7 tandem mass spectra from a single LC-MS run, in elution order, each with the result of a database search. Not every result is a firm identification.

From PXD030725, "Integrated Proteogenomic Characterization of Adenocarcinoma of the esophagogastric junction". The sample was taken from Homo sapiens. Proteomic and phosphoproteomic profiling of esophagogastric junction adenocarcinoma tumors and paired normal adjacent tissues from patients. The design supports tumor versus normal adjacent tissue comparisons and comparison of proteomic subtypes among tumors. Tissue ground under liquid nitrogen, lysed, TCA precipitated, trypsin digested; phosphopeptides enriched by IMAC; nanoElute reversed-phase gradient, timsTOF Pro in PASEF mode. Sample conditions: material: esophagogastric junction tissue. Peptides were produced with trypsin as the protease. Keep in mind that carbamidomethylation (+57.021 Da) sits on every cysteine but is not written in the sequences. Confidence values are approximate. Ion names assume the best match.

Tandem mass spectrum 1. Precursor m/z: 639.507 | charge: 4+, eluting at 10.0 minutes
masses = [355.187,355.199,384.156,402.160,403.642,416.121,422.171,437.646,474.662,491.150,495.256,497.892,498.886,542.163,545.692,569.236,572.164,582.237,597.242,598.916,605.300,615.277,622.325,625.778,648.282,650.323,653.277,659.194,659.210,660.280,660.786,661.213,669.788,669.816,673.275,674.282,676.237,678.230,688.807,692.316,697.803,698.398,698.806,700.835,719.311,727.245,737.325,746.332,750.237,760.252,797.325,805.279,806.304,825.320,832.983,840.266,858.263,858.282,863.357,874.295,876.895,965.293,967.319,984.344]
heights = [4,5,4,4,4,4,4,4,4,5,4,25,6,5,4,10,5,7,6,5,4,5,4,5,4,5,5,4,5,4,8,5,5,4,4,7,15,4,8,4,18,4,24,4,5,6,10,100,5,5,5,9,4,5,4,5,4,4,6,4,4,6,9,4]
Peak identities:
- y13++, 746.332
- y13+++, 497.892
- y12++, 697.803
- b7, 676.237
- y13-H2O++, 737.325
- y9++, 569.236
- b8, 805.279
- y11-NH3++, 660.786
- y12-H2O++, 688.807
- b9, 965.293
- b7-NH3, 659.210
- b5, 491.150
- y6-NH3, 825.320
- int(PGSL), 355.199
- y10++, 625.778
- y11-H2O++, 660.280
- int(SENA), 402.160
First choice: GGCSENAECVPGSLGTHHCTCHK
Probability correct: 0.90
Other contenders: -

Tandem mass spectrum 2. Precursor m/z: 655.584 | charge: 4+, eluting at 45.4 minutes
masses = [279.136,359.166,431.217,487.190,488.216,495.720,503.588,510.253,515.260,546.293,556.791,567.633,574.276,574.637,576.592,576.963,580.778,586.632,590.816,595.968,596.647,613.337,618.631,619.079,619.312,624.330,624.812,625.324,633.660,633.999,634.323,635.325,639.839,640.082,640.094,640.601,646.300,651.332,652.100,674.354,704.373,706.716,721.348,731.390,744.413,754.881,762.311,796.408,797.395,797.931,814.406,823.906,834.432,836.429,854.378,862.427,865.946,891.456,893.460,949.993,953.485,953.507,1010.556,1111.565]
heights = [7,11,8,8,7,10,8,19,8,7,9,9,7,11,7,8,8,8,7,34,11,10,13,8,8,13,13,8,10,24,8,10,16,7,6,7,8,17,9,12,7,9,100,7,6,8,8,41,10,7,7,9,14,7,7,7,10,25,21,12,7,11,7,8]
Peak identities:
- y6, 721.348
- b13++, 796.408
- b15+++, 595.968
- y8, 891.456
- b15++, 893.460
- y4, 510.253
- precursor-NH3++++, 651.332
- y7, 834.432
- b10++, 624.812
- b16++, 949.993
- b11++, 674.354
- b16+++, 633.660
- b9, 1111.565
- b14+++, 576.963
- y13++, 754.881
- y13+++, 503.588
- b4-NH3, 487.190
- b7++, 431.217
- y14-H2O++, 814.406
- y16++, 953.485
First choice: M(+15.99)NNKPLFLHHVIMHGIPNFESK
Probability correct: 0.90
Other contenders: -

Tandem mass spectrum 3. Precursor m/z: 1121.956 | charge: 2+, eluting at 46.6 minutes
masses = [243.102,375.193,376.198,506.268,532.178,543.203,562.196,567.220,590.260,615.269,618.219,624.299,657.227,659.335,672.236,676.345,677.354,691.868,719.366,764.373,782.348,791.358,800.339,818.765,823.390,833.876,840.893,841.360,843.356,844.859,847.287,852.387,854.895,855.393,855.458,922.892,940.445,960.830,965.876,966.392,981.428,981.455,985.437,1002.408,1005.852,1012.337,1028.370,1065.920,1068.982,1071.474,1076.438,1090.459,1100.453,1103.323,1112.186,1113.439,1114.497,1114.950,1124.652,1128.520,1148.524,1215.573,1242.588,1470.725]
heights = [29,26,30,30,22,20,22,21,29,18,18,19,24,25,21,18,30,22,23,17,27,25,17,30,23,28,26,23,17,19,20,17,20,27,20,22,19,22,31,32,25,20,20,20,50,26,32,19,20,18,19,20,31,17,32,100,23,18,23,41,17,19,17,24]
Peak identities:
- precursor-NH3++, 1113.439
- y10, 1128.520
- b9, 1028.370
- y3, 375.193
- y7, 823.390
- y9, 981.455
- b5-H2O, 543.203
- b8-H2O, 847.287
- y11, 1215.573
- y6, 676.345
- b6, 618.219
First choice: NQASCGSCYSFASM(+15.99)GMLEAR
Probability correct: 0.85
Other contenders: NQASCGSCYSFASMGM(+15.99)LEAR (prob. 0.05)

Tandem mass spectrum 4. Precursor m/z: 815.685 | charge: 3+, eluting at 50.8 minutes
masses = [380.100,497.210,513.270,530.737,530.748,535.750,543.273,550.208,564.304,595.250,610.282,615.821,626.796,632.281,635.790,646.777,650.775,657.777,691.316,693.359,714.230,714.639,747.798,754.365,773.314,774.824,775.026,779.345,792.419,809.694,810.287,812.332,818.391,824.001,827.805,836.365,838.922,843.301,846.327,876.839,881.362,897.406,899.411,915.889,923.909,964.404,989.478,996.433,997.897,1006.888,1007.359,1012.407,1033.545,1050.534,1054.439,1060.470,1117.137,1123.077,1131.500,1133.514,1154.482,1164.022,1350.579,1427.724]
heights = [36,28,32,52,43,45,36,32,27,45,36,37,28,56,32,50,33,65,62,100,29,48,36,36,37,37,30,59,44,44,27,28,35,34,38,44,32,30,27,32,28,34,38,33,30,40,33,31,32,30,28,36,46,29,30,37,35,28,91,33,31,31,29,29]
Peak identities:
- y5, 693.359
- b9, 1131.500
- y10++, 657.777
- b8++, 530.737
- y6, 792.419
- precursor-H2O+++, 809.694
- y12++, 774.824
- b8, 1060.470
- b7, 897.406
- b14++, 876.839
- y4, 564.304
First choice: LIEHM(+15.99)QEYACSCDVEEIFR
Probability correct: 0.90
Other contenders: -

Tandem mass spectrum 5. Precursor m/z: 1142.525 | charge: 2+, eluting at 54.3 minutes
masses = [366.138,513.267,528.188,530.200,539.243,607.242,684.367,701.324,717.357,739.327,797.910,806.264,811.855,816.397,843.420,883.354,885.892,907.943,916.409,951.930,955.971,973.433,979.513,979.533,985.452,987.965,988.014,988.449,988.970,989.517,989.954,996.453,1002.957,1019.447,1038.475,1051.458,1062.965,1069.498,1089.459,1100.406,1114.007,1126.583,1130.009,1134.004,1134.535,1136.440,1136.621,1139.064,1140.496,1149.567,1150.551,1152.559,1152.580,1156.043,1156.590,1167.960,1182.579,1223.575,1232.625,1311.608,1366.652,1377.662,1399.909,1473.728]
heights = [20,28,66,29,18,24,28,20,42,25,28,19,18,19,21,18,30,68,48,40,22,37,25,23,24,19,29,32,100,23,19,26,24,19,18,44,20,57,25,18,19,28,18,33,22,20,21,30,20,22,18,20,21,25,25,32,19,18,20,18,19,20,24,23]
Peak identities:
- b9, 1069.498
- y10, 916.409
- b9-H2O, 1051.458
- y11, 973.433
- precursor-NH3++, 1134.004
- y19++, 985.452
- b5, 607.242
- y15++, 701.324
- b11, 1311.608
First choice: AENYELYSVELGPGPGGDM(+15.99)AAK
Probability correct: 0.90
Other contenders: -

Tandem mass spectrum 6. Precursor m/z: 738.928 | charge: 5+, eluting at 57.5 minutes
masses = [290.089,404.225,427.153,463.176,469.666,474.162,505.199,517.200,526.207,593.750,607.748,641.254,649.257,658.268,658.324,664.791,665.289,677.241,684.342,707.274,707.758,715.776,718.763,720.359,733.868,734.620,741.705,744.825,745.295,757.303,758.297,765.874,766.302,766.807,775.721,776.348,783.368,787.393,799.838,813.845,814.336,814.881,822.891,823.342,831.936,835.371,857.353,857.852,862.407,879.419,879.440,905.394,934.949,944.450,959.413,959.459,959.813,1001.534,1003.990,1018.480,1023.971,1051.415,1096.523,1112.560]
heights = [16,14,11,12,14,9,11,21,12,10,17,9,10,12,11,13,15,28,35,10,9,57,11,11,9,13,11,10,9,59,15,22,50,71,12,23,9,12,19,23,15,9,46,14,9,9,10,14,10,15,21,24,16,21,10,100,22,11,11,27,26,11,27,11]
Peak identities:
- y8, 959.459
- b12++ isotope, 766.807
- b12-H2O++, 757.303
- b11++, 715.776
- b12++, 766.302
- y14++, 822.891
- y12++, 684.342
- y9, 1096.523
- y17++, 1023.971
- b13-H2O++, 813.845
- y13++, 765.874
- y15++, 879.440
- b8-H2O++, 517.200
- b9++, 607.748
- y16-H2O++, 934.949
- b13-NH3++, 814.336
- b7++, 469.666
- b8++, 526.207
- b10++, 658.268
- b8, 1051.415
- b11-NH3++, 707.274
- y7, 862.407
- b10-H2O++, 649.257
First choice: CHCHQQSLYTDTICEINYSAIHPGLCEDLR
Probability correct: 0.90
Other contenders: -

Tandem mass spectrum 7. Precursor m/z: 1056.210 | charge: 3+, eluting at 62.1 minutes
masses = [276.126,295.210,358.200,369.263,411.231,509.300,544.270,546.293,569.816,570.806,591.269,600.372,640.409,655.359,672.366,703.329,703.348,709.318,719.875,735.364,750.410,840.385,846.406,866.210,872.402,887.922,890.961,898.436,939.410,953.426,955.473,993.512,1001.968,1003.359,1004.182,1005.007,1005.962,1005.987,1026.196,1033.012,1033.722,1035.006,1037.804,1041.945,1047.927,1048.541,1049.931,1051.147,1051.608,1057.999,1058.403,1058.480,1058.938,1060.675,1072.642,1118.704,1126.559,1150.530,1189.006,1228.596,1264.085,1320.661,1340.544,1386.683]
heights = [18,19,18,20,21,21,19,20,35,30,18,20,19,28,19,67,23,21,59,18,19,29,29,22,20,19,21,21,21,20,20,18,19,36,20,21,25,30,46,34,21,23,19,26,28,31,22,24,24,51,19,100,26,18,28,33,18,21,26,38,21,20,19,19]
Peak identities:
- y11++, 570.806
- y19++, 1005.007
- y23++, 1264.085
- b6-H2O, 509.300
- y17++, 890.961
- y24++, 1320.661
- y18++, 955.473
- b7, 640.409
- b13, 1386.683
- y21++, 1126.559
- b14-H2O++, 735.364
- y7++, 358.200
First choice: SALIAALCDKDVETLEAPEGRPDSGVPSLR
Probability correct: 0.60
Other contenders: -